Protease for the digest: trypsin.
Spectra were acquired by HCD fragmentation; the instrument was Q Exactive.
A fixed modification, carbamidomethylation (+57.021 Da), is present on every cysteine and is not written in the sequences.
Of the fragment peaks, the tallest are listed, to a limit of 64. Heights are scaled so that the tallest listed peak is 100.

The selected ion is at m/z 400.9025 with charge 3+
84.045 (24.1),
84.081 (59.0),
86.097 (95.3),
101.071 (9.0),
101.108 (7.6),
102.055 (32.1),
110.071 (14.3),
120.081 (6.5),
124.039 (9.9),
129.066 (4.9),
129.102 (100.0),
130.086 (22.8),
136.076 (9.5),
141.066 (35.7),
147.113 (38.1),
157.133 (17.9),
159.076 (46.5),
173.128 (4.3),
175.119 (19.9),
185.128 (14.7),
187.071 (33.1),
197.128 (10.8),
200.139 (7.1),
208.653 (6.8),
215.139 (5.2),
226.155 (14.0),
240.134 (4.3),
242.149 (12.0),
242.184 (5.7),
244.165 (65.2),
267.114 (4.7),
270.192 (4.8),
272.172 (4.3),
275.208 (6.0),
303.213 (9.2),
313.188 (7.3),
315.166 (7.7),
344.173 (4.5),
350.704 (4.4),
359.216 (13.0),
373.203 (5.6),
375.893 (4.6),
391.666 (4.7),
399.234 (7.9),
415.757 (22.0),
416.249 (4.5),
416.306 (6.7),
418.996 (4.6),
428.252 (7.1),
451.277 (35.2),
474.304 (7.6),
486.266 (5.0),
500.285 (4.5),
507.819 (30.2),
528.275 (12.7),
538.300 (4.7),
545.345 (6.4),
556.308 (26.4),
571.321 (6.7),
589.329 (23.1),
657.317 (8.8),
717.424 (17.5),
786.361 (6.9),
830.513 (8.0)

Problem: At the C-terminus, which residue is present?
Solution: Lysine, i.e. K.

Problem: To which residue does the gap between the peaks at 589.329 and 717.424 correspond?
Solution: Difference 128.095, in line with lysine (K) (residue mass 128.095).

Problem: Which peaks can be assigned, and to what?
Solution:
147.113,y1
275.208,y2
474.304,y4
589.329,y5
717.424,y6
359.216,y6 2+
830.513,y7
415.757,y7 2+
451.277,y8 2+
507.819,y9 2+
187.071,b2
129.102,y1-H2O
130.086,y1-NH3
571.321,y5-H2O
350.704,y6-NH3 2+
159.076,a2
315.166,int KDA
428.252,int ALKD
84.045,immonium E-H2O
84.081,immonium K-NH3
86.097,immonium L/I
101.071,immonium Q
101.108,immonium K
102.055,immonium E

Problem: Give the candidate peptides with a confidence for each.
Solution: GELALKDAQKK
ID confidence: 0.99
Close rivals: none found

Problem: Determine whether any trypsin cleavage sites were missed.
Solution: Count: 2. Location: after K6 and K10.

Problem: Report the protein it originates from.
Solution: Keratin, type II cytoskeletal 79 (KRT79, Q5XKE5), residues 397 to 407.